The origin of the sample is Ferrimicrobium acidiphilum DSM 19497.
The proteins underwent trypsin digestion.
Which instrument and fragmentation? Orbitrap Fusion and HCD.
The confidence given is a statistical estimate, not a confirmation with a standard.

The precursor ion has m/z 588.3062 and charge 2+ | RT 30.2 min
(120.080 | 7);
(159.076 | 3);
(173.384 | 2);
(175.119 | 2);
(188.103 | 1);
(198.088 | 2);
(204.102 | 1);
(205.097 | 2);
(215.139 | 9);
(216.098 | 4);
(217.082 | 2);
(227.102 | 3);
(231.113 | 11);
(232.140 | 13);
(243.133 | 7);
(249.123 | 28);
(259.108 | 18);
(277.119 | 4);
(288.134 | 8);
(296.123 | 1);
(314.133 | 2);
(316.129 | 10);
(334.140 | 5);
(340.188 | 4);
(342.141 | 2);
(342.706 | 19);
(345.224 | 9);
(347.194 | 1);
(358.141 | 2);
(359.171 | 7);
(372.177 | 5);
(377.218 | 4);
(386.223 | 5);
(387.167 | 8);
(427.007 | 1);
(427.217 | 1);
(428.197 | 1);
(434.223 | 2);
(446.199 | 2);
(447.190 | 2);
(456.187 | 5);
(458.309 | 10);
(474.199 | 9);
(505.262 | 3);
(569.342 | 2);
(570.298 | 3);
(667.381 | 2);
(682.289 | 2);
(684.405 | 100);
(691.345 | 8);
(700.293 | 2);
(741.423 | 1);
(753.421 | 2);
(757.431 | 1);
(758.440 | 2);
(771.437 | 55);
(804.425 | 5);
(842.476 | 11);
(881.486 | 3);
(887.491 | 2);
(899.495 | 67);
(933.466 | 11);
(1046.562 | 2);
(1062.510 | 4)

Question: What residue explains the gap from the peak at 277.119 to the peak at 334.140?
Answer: Gap 57.021: glycine (G), residue mass 57.021.

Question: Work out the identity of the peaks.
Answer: 175.119 -> y1 +R, 232.140 -> y2 +G, 345.224 -> y3 +I, 458.309 -> y4 +L, 684.405 -> y6 +PE, 342.706 -> y6^2, 771.437 -> y7 +S, 386.223 -> y7^2, 842.476 -> y8 +A, 899.495 -> y9 +G, 1046.562 -> y10 +F, 277.119 -> b2 +EF, 334.140 -> b3 +G, 569.342 -> y5-18, 667.381 -> y6-17, 753.421 -> y7-18, 377.218 -> y7-18^2, 881.486 -> y9-18, 259.108 -> b2-18, 316.129 -> b3-18, 387.167 -> b4-18, 474.199 -> b5-18, 700.293 -> b7-18, 249.123 -> a2, 159.076 -> internal AS, 198.088 -> internal GAS-18, 205.097 -> internal FG, 215.139 -> internal EL-28, 216.098 -> internal GAS, 227.102 -> internal PE, 243.133 -> internal EL, 296.123 -> internal SPE-18, 314.133 -> internal SPE, 340.188 -> internal PEL, 427.217 -> internal SPEL, 120.080 -> F immonium

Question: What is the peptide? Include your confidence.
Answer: EFGASPELIGR
Confidence in the match: near certain, 99%

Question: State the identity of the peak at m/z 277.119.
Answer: It is b2 at m/z 277.119: the first 2 residues (EF), charge 1+.

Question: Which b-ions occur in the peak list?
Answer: b2 and b3.

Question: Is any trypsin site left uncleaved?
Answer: Count: 0.

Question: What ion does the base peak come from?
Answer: m/z: 684.405 | Ion: y6 | Description: the last 6 residues (PELIGR), charge 1+